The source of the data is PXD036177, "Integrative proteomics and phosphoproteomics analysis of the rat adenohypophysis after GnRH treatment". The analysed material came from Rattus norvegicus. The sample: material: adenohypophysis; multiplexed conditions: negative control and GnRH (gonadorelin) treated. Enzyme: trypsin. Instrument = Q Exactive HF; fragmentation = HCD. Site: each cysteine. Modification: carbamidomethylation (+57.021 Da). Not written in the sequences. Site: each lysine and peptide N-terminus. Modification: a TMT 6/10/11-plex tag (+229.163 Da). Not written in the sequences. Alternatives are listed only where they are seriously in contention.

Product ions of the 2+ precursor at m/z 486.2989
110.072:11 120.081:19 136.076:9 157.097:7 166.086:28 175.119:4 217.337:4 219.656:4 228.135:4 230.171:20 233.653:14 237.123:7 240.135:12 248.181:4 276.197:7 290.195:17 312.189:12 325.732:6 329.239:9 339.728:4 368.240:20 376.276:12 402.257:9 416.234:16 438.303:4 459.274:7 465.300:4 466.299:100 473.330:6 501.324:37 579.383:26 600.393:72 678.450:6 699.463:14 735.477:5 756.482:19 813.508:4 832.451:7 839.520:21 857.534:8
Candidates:
1. VHIVGAF - very strong
Elemental formula: C44[13C]4H75N10[15N]O10
Precursor error: +3.0 ppm
Backbone bonds with an ion: 6 of 6
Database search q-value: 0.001
Peptide ends: one end was not made by the enzyme
Marked peaks: imm(H) 110.072, imm(F) 120.081, y1+ 166.086, internal-VGA 228.135, intact tag 230.171, y2+ 237.123, b1+ 329.239, b4++ 339.728, b5++ 368.240, a2+ 438.303, b2+ 466.299, b3+ 579.383, b4+ 678.450, b5+ 735.477